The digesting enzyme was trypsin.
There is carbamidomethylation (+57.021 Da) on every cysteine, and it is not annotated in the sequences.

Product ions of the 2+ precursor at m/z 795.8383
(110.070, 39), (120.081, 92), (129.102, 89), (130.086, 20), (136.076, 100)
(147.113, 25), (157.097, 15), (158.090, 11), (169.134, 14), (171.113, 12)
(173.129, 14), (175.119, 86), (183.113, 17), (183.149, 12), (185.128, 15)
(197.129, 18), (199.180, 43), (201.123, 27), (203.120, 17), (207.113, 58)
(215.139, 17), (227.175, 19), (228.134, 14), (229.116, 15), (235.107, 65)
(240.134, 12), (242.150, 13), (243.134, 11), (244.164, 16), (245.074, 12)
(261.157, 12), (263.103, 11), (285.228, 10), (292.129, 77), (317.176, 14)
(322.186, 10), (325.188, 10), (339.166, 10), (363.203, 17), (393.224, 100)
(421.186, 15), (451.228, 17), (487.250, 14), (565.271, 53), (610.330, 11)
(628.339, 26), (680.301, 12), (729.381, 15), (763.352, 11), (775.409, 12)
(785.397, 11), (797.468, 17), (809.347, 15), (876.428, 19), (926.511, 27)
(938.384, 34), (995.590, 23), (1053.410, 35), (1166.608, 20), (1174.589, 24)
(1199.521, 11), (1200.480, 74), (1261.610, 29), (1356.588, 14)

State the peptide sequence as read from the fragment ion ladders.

Precursor (2+) at m/z 795.8383: neutral mass 1589.662 Da.

The y ions, taken from the C-terminus, build up from water plus a proton (19.018):
y1 175.119: +156.101 = R
y2 322.186: +147.067 = F
y3 393.224: +71.038 = A
y5 565.271: +172.047 = possibly D + G (order not shown)
y6 680.301: +115.030 = D
y7 809.347: +129.046 = E
y8 938.384: +129.037 = E
y9 1053.410: +115.026 = D
y10 1200.480: +147.070 = F
Subtracting the last y ion from MH+: 390.19 = a gap, left open

b series from the N-terminal end, starting value H+ (1.007):
b2 235.107: +234.100 = possibly A + Y, or F + S, or H + P (order not shown)
b3 292.129: +57.022 = G

Given the precursor mass, the b ion at 292.129 and the y ion at 1200.480 break bonds that are 99.07 apart: V

These steps get as far as [gap 234.100]GVFDEED[gap 172.047]AFR, leaving the gaps open.

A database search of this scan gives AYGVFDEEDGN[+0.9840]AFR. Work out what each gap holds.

AY weighs 234.100, for the gap of 234.100.
GN[+0.9840] weighs 172.048, for the gap of 172.047.
Its calculated mass is 1589.663 Da, and the precursor gives 1589.662.

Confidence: confident
Fragment assignments: 175.119: y1 +R; 322.186: y2 +F; 393.224: y3 +A; 565.271: y5 +GN[+0.9840]; 680.301: y6 +D; 809.347: y7 +E; 938.384: y8 +E; 1053.410: y9 +D; 1200.480: y10 +F; 235.107: b2 +AY; 292.129: b3 +G; 158.090: y1-NH3; 207.113: a2; 129.102: internal GV-CO; 157.097: internal GV; 263.103: internal FD; 120.081: Imm-F; 136.076: Imm-Y